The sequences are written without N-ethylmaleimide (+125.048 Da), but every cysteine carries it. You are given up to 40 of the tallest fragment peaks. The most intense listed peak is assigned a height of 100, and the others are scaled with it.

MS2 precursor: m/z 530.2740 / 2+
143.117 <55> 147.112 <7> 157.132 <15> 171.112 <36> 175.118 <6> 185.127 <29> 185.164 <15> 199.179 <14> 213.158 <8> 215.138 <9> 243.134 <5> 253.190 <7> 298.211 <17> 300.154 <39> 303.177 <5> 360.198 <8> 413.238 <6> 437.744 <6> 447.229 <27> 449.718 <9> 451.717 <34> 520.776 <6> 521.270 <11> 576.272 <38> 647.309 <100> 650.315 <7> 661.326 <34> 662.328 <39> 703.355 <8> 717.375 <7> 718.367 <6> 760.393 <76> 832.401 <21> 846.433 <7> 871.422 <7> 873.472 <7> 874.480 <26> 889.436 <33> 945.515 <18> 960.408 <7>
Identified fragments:
- y6, 647.309
- y7, 760.393
- a2, 143.117
- b3, 300.154
- y5, 576.272
- b2, 171.112
- y8, 889.436
- int(IA), 185.127
- y4, 447.229
- int(IA-CO), 157.132
- precursor-H2O++, 521.270
- int(LE-CO), 215.138
- y3, 360.198
- y8-H2O, 871.422
- y1, 175.118
- b4, 413.238
- y2, 303.177
- int(LE), 243.134
Candidate: GLEIAESGQR
Confidence: 99%
Close rivals: -
Modifications: none
Calculated mass: 1058.5356 Da
Mass error: -2.1 ppm
Cleavages seen: 8 of 9
Order taken from the database: G1-L2

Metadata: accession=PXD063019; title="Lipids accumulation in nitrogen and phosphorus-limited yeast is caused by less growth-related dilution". Species listed for the study: Yarrowia lipolytica and Rhodotorula toruloides. Sample details: strain: IFO0880; material: cells; method: label-free data-dependent acquisition, Orbitrap Fusion Lumos. Proteolysis was carried out with trypsin. Which fragmentation method? HCD.